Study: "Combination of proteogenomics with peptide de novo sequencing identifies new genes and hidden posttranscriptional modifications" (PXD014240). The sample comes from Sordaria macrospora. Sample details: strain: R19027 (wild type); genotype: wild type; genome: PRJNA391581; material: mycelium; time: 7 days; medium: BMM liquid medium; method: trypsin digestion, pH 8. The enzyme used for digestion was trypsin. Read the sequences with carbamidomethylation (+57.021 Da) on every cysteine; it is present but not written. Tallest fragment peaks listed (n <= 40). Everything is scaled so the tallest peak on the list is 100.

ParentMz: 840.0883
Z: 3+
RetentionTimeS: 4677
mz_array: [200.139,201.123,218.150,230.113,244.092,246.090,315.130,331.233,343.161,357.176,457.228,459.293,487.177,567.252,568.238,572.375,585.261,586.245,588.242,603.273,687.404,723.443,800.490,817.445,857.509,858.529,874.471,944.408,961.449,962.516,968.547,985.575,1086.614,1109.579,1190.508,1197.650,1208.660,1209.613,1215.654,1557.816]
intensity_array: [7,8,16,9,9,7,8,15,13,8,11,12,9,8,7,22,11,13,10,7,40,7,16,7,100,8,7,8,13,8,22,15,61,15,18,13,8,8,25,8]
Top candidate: SSSANGVMNINDLETQGIDLQIAK - very strong
Monoisotopic mass: 2517.2381 Da | Share of listed intensity explained: 83% | Bonds covered: 13 of 23 | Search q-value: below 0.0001 | Protein match: Uncharacterized protein (SMACR_00711, A0A8S8ZSX0) | Residues: 34-57 | Taxon: Sordaria macrospora | Measured neutral mass: 2517.243 Da | Stretches of unproven order: S1-V7, M8-I10, N11-D12, A23-K24
Marked peaks: 200.139: y2-H2O, 201.123: y2-NH3, 218.150: y2, 230.113: int TQ, 244.092: b3-H2O, 246.090: int MN, 315.130: b4-H2O, 331.233: y3, 343.161: int IND, 357.176: int DLQ, 459.293: y4, 487.177: b6-NH3, 572.375: y5, 585.261: b7-H2O, 586.245: b7-NH3, 603.273: b7, 687.404: y6, 800.490: y7, 857.509: y8, 944.408: b10-NH3, 961.449: b10, 968.547: y9-NH3, 985.575: y9, 1086.614: y10, 1190.508: b12, 1197.650: y11-H2O, 1215.654: y11, 1557.816: y14